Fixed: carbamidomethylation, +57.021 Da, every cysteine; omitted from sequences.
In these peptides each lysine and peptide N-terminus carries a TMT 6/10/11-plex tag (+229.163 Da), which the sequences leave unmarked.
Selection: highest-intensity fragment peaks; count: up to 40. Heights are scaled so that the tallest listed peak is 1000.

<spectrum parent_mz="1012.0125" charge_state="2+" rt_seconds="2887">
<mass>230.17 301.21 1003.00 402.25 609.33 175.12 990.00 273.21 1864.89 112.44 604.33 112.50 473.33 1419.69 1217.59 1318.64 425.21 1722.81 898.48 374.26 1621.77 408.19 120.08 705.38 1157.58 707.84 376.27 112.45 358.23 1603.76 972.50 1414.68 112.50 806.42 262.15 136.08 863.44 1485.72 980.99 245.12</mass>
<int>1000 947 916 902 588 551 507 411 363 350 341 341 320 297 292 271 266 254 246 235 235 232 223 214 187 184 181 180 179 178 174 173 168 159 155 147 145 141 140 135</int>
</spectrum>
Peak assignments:
| m/z | ion |
|---|---|
| 230.17 | whole tag |
| 301.21 | b1 |
| 1003.00 | precursor-H2O++ |
| 402.25 | b2 |
| 609.33 | y5 |
| 175.12 | y1 |
| 273.21 | a1 |
| 604.33 | b3 |
| 1419.69 | y12 |
| 1217.59 | y10 |
| 1318.64 | y11 |
| 425.21 | y3 |
| 1722.81 | y14 |
| 374.26 | a2 |
| 1621.77 | y13 |
| 408.19 | y3-NH3 |
| 120.08 | imm. F |
| 705.38 | b4 |
| 1157.58 | b8 |
| 1603.76 | y13-H2O |
| 1414.68 | b10 |
| 806.42 | b5 |
| 262.15 | y2 |
| 136.08 | imm. Y |
| 863.44 | b6 |
| 1485.72 | b11 |
| 245.12 | y2-NH3 |
Suggested sequence: ATW[Oxidation]TTGFFQEAIYSR (confidence 90%)
PTMs: oxidation on W3; From protein: Glycine betaine/L-proline ABC transporter substrate-binding protein ProX (proX, A0A6P1ZF96); Location: 39-53; Taxon: Oceanidesulfovibrio marinus; Precursor neutral mass: 2022.010 Da; Residues whose order the peaks leave open: Q9-E10

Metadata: Sample origin: Oceanidesulfovibrio marinus. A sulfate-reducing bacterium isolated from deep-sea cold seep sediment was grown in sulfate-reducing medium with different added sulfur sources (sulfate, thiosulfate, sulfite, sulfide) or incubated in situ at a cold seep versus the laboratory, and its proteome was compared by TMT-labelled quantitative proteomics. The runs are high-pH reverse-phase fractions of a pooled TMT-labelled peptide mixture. Proteolysis was carried out with trypsin. Precursors were fragmented using HCD; instrument: Q Exactive Plus.